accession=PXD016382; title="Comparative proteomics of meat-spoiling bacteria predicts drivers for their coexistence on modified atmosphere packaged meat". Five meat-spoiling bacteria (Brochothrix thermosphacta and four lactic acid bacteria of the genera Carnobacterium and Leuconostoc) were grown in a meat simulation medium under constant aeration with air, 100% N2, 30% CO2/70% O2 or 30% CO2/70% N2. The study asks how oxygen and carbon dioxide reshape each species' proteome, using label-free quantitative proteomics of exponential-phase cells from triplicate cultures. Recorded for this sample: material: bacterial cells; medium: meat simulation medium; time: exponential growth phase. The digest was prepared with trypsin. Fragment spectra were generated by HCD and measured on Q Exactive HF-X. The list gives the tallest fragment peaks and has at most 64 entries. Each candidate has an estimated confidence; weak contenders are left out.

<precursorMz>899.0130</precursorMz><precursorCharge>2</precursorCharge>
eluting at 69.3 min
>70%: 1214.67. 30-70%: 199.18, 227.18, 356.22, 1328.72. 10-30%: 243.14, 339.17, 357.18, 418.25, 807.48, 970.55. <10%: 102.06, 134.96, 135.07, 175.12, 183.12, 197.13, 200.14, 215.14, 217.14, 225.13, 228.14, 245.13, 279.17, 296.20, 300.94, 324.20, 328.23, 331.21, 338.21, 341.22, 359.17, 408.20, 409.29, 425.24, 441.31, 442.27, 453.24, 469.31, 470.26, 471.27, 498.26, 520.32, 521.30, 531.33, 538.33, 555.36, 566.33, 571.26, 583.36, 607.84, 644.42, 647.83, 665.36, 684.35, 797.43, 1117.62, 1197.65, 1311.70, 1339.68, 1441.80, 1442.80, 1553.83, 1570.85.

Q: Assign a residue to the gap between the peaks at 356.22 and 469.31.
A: The residue mass of leucine or isoleucine (L/I) is 113.08, which matches the gap of 113.09.

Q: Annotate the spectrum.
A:
mz,ion
175.12,y1+ +R
331.21,y3+ +GV
418.25,y4+ +S
531.33,y5+ +I
644.42,y6+ +L
807.48,y7+ +Y
970.55,y8+ +Y
1117.62,y9+ +F
1214.67,y10+ +P
607.84,y10++
1328.72,y11+ +N
1441.80,y12+ +L
1570.85,y13+ +E
227.18,b2+ +LI
356.22,b3+ +E
469.31,b4+ +L
1197.65,y10-NH3+
1553.83,y13-NH3+
338.21,b3-H2O+
566.33,b5-NH3+
199.18,a2+
328.23,a3+
441.31,a4+
200.14,int. LN-CO
215.14,int. IE-CO
217.14,int. PF-CO
225.13,int. IE-H2O
228.14,int. LN
243.14,int. IE
245.13,int. PF
339.17,int. ELN-H2O
357.18,int. ELN
359.17,int. NPF
408.20,int. PFY
571.26,int. PFYY
684.35,int. PFYYL
797.43,int. PFYYLI
102.06,Imm-E
1442.80,y12+ M+1

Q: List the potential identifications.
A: LIELNPFYYLISGVR (99%)

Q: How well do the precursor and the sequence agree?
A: Calc. m/z 899.0009, error +13.5 ppm.

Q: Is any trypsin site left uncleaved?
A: It has none.